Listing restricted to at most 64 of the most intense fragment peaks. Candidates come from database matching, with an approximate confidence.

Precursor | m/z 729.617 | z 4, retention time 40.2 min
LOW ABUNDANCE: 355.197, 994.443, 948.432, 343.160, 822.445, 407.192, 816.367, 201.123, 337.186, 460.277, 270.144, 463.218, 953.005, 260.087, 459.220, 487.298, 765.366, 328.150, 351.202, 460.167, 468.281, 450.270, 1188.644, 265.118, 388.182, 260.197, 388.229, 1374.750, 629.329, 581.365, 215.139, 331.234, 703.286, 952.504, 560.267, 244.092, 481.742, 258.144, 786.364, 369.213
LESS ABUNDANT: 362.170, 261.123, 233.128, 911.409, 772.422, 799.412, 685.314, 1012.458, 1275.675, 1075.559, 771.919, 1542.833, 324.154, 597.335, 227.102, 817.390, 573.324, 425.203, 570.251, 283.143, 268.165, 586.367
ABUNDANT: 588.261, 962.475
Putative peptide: KSGDAEPPETPYTPAVSLIYAMHEALK
Confidence: very strong
Modifications: none; Calculated mass: 2914.4423 Da; Bonds covered: 18 of 26; Precursor neutral mass: 2914.439 Da
What each peak is: int(SL) 201.123; int(EP) 227.102; int(PY-28) 233.128; int(GDA) 244.092; int(AVS) 258.144; int(SGD) 260.087; y2 260.197; int(PY) 261.123; int(YT) 265.118; int(PAV) 268.165; int(TPA) 270.144; int(EPP) 324.154; int(PET) 328.150; y3 331.234; b7(2+) 343.160; int(PAVS) 355.197; int(TPY) 362.170; int(TPAV) 369.213; b4 388.182; int(PPET) 425.203; b5 459.220; y4 460.277; int(TPYT) 463.218; int(PAVSL) 468.281; y8(2+) 481.742; a6 560.267; b6-18 570.251; int(PAVSLI) 581.365; b6 588.261; y5 597.335; int(PYTPAV) 629.329; b7 685.314; y14(2+) 771.919; y14(2+) 13C 772.422; y7 799.412; y15(2+) 822.445; b9 911.409; y17(2+) 952.504; y17(2+) 13C 953.005; y8 962.475; b10-18 994.443; b10 1012.458; y9 1075.559; y10 1188.644; y11 1275.675; y12 1374.750; y14 1542.833

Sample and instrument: The proteins underwent trypsin digestion. Instrument: Q Exactive (fragmentation by HCD).